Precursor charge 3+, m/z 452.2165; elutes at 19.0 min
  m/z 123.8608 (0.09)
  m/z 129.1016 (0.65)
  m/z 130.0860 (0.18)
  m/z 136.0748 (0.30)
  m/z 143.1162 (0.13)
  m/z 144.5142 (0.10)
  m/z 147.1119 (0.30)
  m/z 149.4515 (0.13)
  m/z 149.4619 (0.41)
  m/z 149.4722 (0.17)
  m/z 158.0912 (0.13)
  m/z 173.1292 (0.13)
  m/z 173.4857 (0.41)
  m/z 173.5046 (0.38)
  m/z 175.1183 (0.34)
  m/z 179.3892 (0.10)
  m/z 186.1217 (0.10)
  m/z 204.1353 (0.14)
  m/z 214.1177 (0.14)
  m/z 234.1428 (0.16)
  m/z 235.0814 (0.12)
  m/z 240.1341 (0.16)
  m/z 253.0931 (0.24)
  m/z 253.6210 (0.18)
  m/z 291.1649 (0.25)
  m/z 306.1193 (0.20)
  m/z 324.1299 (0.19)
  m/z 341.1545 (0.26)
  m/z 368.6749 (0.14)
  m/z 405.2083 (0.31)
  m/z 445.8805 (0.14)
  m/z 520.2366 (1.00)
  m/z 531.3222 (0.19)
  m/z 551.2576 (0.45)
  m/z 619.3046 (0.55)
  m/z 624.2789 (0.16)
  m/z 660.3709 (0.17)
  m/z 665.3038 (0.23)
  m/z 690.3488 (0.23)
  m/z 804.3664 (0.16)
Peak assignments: 147.1119 -> y1 | 204.1353 -> y2 | 291.1649 -> y3 | 405.2083 -> y4 | 520.2366 -> y5 | 619.3046 -> y6 | 690.3488 -> y7 | 253.0931 -> b2 | 324.1299 -> b3 | 551.2576 -> b5 | 665.3038 -> b6 | 368.6749 -> b7++ | 129.1016 -> y1-H2O | 130.0860 -> y1-NH3 | 186.1217 -> y2-H2O | 235.0814 -> b2-H2O | 306.1193 -> b3-H2O | 214.1177 -> int VN
Candidate sequences:
1) HDAQVNAVDNSGK, probability 99%
PTMs: none | Elemental formula: C54H87N19O22 | Precursor mass error: +0.3 ppm | Intensity explained: 55% | Bonds covered: 10 of 12 | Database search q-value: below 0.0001 | Protein match: Serine/threonine-protein phosphatase 6 regulatory ankyrin repeat subunit B (Ankrd44, B2RXR6) | Residues: 861-873 | Species: Mus musculus | Neutral mass: 1353.628 Da

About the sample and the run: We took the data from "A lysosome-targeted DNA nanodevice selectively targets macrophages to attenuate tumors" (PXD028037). Organism of origin: Mus musculus. Protease for the digest: trypsin. Acquisition details: instrument Orbitrap Fusion Lumos, fragmentation HCD.